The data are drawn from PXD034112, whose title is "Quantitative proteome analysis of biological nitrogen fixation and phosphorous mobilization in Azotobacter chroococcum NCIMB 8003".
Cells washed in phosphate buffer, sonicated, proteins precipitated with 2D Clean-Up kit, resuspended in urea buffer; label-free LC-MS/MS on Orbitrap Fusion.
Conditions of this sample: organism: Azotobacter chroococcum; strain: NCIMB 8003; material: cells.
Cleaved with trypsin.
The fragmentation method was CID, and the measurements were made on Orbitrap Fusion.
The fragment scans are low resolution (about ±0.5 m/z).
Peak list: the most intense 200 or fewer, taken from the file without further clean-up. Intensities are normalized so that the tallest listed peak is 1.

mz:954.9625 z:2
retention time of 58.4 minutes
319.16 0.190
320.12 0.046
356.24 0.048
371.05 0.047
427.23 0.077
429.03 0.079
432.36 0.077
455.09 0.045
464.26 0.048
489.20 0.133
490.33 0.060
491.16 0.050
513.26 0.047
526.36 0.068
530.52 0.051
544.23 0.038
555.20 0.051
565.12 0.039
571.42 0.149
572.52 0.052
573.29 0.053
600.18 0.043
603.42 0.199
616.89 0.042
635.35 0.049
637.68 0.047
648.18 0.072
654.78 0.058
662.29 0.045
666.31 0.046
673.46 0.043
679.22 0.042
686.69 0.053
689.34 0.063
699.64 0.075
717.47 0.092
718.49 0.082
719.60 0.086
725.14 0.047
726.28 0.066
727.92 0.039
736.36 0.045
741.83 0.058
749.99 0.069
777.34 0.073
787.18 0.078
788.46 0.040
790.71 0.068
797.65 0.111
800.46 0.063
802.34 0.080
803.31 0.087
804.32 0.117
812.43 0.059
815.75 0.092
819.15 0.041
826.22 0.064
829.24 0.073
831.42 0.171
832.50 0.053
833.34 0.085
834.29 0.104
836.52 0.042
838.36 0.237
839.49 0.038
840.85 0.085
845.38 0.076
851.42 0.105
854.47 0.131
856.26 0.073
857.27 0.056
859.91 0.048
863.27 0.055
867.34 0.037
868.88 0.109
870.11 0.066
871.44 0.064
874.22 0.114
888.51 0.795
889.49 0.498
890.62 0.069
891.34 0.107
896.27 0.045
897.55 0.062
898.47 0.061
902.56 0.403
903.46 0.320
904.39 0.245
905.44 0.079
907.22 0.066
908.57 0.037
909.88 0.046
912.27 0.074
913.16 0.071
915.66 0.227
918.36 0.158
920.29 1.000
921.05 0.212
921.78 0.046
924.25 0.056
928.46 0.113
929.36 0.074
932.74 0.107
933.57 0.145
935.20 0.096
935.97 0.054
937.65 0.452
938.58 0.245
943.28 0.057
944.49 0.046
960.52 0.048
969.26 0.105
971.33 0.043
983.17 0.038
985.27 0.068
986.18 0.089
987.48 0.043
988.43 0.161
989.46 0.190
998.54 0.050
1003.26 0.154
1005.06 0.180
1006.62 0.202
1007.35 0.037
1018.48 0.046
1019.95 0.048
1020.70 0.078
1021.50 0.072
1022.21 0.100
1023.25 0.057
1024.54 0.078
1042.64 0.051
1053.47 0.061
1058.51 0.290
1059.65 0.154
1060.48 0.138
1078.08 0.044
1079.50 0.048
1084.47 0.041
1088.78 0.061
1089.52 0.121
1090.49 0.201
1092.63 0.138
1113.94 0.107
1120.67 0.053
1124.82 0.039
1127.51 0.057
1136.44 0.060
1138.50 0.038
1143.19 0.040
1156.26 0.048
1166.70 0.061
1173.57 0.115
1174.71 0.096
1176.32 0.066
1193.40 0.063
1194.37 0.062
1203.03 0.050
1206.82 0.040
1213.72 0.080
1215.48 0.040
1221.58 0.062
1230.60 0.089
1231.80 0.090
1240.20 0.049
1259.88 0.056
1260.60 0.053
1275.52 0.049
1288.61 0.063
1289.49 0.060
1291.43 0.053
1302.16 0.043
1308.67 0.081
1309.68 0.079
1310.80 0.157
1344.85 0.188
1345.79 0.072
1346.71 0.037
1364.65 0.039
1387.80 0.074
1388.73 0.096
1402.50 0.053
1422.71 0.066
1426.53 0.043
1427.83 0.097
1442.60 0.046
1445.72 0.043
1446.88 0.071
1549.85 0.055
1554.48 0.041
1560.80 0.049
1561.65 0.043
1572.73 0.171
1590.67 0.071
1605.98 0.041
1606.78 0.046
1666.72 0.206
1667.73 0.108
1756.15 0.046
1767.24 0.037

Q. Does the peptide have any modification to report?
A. No, none.

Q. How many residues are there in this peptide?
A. Its length is 19 residues.

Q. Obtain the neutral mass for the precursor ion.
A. 1907.910 Da = 2 × (m/z − 1.00728).

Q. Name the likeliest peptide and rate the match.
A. SFNDTNGDGIGDLNGITAK
Match confidence: almost certain

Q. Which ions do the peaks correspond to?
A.
y3	319.16
y4	432.36
b4	464.26
y5	489.20
y5 iso1	490.33
y6	603.42
b6-NH3	662.29
b6	679.22
b7	736.36
y8	831.42
y8 iso1	832.50
b8-H2O	833.34
b8-NH3	834.29
b8	851.42
y9	888.51
y9 iso1	889.49
b9-NH3	891.34
y18-H2O²⁺	902.56
b10-H2O	1003.26
y11	1058.51
y11 iso1	1059.65
y12	1173.57
y12 iso1	1174.71
b12	1193.40
y13	1230.60
b13-H2O	1288.61
y14	1344.85
y14 iso1	1345.79
y15	1445.72
y16	1560.80
y16 iso1	1561.65
b16-H2O	1572.73
b16	1590.67

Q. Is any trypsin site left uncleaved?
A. There are none.